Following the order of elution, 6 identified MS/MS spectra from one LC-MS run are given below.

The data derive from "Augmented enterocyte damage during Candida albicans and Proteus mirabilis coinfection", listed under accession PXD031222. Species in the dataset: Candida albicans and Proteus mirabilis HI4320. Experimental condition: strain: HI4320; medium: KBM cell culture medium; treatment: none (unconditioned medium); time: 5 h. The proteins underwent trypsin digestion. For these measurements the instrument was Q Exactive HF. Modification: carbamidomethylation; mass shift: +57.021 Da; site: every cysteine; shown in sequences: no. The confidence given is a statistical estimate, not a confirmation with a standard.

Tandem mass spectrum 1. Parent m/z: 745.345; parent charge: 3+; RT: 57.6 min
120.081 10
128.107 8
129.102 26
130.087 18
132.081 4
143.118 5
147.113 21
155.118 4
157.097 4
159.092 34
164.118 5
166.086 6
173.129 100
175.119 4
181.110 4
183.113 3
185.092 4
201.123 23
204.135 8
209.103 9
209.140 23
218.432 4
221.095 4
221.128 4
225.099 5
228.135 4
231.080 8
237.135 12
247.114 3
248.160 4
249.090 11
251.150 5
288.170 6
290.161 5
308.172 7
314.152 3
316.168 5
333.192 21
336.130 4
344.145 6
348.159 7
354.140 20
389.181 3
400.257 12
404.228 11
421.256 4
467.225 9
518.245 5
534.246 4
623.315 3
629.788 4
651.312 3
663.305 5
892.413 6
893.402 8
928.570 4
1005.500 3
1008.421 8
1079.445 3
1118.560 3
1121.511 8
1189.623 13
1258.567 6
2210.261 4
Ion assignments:
120.081  Imm-F
129.102  y1-H2O+
130.087  y1-NH3+
147.113  y1+
157.097  internal GV
159.092  Imm-W
173.129  a2+
183.113  b2-H2O+
201.123  b2+
221.095  internal M[Oxidation]T-CO
225.099  internal SH
231.080  internal M[Oxidation]T-H2O
249.090  internal M[Oxidation]T
251.150  internal HL
316.168  y2-NH3+
333.192  y2+
348.159  b3+
404.228  y3+
629.788  y11++
663.305  y6+
893.402  y8+
1008.421  y9+
1121.511  y10+
1258.567  y11+
Shortlist:
  TVM[Oxidation]TFGVSHHLDETGSDAWK (prob. 99%)
Modified residues: oxidation on M3; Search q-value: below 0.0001; Measured neutral mass: 2233.013 Da

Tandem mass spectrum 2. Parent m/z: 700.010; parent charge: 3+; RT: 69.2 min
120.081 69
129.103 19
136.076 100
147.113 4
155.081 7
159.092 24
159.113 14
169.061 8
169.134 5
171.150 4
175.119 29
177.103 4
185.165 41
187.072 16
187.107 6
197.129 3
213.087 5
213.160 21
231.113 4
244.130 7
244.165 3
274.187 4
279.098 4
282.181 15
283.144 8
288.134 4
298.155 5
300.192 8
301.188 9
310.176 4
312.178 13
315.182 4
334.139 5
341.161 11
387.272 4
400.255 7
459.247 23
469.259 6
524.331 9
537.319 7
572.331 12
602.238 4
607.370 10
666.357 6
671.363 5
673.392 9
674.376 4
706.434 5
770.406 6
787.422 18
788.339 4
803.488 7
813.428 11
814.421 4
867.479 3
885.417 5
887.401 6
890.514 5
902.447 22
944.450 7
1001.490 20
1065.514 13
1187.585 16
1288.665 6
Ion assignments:
136.076  Imm-Y
159.092  Imm-W
175.119  y1+
274.187  y2+
341.161  internal PGW
387.272  y3+
524.331  y4+
607.370  y5-CH4SO+
671.363  y5+
706.434  y6-CH4SO+
803.488  y7-CH4SO+
867.479  y7+
890.514  y8-CH4SO+
902.447  y16-NH3++
1288.665  y12-CH4SO+
Shortlist:
  GGYPGWKPDADSPVM[Oxidation]HLVR (prob. 90%)
Modified residues: oxidation on M15; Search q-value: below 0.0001; Measured neutral mass: 2097.008 Da
Probably mixed in: IVSVGMFEHVGPK, charge 2, m/z 700.37; its peaks: y1+ 147.113, b2+ 213.160, y2+ 244.165, b3+ 300.192, y3+ 301.188, y4+ 400.255, y6+ 666.357, y7+ 813.428, y9+ 1001.490, y11+ 1187.585

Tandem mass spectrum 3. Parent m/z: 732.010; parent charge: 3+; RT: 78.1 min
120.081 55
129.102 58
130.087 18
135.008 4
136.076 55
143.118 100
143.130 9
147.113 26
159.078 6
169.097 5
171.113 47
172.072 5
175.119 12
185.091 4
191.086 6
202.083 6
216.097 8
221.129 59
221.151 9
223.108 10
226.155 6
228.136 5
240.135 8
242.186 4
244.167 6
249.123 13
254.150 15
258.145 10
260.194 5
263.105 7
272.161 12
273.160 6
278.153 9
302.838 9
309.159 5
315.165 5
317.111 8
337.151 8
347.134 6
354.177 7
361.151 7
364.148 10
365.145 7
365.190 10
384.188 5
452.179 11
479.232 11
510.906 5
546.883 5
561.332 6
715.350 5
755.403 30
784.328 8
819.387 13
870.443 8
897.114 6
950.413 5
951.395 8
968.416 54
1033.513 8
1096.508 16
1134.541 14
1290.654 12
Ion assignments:
120.081  Imm-F
129.102  y1-H2O+
130.087  y1-NH3+
136.076  Imm-Y
143.118  a2+
147.113  y1+
171.113  b2+
185.091  internal PS
202.083  internal NS
221.129  internal TF-CO
226.155  internal KP
242.186  internal IK
244.167  a3+
249.123  internal TF
254.150  b3-H2O+
263.105  internal FD
272.161  b3+
278.153  y2+
317.111  internal DSGG
364.148  internal TFD
365.145  internal SGGY
365.190  y3+
479.232  y4+
784.328  y7+
950.413  y9-H2O+
951.395  y9-NH3+
968.416  y9+
1096.508  y10+
Shortlist:
  GITFDSGGYSIKPSSSMNSMK (prob. 90%)
Modified residues: none; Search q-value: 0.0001; Measured neutral mass: 2193.008 Da

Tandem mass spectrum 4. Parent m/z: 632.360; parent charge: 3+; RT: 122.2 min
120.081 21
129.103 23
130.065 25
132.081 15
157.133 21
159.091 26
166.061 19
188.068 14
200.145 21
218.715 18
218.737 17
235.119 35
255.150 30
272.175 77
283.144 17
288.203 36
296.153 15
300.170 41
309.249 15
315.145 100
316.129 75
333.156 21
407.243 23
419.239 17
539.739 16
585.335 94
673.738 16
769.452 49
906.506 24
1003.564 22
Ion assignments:
129.103  a2+
159.091  Imm-W
288.203  y2+
407.243  b4+
419.239  internal IPHA
585.335  y5+
769.452  y7+
906.506  y8+
1003.564  y9+
Shortlist:
  GVIHWVSIPHAIPAEIR (prob. 90%)
Modified residues: none; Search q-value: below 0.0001; Measured neutral mass: 1894.058 Da

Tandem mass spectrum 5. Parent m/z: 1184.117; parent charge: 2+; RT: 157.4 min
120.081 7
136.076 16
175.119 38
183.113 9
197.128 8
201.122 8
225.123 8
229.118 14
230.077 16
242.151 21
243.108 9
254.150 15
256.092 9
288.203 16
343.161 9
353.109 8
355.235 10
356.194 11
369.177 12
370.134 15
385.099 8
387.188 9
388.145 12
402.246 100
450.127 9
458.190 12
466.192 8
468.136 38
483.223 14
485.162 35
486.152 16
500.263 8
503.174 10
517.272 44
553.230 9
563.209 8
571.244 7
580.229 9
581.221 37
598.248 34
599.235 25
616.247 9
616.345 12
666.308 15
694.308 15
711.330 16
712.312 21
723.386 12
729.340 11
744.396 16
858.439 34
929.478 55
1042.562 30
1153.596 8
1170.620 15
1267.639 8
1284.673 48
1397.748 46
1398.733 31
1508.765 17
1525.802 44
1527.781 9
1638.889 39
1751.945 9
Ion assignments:
175.119  y1+
201.122  a2+
229.118  b2+
230.077  internal DN
242.151  internal LQ
243.108  internal NQ
288.203  y2+
343.161  b3+
355.235  internal ILQ
356.194  internal QLN
387.188  internal DGTI
388.145  internal NDGT
402.246  y3+
458.190  b4+
517.272  y4+
598.248  b6-H2O+
599.235  b6-NH3+
616.345  y5+
711.330  b7-H2O+
712.312  b7-NH3+
729.340  b7+
744.396  y6+
858.439  y7+
929.478  y8+
1042.562  y9+
1153.596  y10-NH3+
1170.620  y10+
1267.639  y11-NH3+
1284.673  y11+
1397.748  y12+
1508.765  y13-NH3+
1525.802  y13+
1638.889  y14+
Shortlist:
  IDNDGTILQLNQLANQVDNLR (prob. 99%)
Modified residues: none; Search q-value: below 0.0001; Measured neutral mass: 2366.219 Da

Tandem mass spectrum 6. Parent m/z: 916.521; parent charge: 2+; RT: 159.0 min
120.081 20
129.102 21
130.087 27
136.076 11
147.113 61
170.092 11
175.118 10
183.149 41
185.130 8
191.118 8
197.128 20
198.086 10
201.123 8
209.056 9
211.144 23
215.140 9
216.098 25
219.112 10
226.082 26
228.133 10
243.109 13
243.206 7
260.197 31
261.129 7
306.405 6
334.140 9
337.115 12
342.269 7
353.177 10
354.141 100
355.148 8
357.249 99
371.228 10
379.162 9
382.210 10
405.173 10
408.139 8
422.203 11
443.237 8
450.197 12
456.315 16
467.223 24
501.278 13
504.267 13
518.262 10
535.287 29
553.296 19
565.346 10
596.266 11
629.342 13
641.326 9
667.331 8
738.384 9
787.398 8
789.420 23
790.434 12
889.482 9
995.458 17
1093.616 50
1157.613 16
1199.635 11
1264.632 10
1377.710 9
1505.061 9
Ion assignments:
129.102  y1-H2O+
130.087  y1-NH3+
147.113  y1+
197.128  a2+
260.197  y2+
357.249  y3+
456.315  y4+
535.287  b5-H2O+
553.296  b5+
789.420  b7+
1199.635  b11-CH4SO+
Shortlist:
  [Gln->pyro-Glu]-QLINTVHVDM[Oxidation]LIVPLK (prob. 90%)
Modified residues: cyclisation to pyroglutamate on the N-terminus and oxidation on M10; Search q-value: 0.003; Measured neutral mass: 1831.027 Da